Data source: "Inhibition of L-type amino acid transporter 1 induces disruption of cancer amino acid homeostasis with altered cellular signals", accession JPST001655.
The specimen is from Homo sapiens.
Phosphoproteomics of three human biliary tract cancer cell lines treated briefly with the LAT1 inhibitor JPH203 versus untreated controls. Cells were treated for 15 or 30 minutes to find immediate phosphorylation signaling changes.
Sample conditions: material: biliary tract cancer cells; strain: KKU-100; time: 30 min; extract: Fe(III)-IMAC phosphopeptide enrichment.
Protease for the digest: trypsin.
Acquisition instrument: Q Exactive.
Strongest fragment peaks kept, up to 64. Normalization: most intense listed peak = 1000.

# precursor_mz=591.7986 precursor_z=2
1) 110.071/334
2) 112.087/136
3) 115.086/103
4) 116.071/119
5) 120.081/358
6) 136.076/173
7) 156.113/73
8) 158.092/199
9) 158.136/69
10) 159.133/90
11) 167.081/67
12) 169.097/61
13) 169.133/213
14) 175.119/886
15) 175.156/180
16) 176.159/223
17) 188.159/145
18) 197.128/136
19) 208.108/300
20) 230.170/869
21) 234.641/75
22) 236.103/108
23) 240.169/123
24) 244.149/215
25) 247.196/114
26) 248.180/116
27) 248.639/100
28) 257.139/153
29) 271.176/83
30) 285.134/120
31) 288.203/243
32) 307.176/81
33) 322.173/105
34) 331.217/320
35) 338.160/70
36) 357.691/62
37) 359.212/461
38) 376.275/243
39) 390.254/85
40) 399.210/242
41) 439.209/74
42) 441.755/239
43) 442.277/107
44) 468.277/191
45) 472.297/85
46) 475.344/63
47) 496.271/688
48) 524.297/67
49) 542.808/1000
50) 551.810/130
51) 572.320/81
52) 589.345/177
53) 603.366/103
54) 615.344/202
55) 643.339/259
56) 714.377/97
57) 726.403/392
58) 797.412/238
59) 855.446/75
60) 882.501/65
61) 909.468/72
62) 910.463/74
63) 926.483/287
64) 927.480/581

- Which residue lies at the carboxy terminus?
  Residue: arginine (R).

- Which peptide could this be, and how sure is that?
  (+229.16)-EHFAT(+79.97)IR - secure, 99%

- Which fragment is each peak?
  175.119 y1 | 288.203 y2 | 359.212 b1 | 496.271 b2 | 643.339 b3 | 714.377 b4 | 357.691 b4^2 | 158.092 y1-17 | 271.176 y2-17 | 442.277 y4-98 | 589.345 y5-98 | 726.403 y6-98 | 797.412 b5-98 | 399.210 b5-98^2 | 331.217 a1 | 468.277 a2 | 615.344 a3 | 542.808 prec-98^2 | 257.139 internal HF-28 | 285.134 internal HF | 110.071 imm(H) | 112.087 imm(R-17) | 120.081 imm(F) | 230.170 intact tag

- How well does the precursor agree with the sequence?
  Theory gives m/z 591.7971; the error is then +2.5 ppm.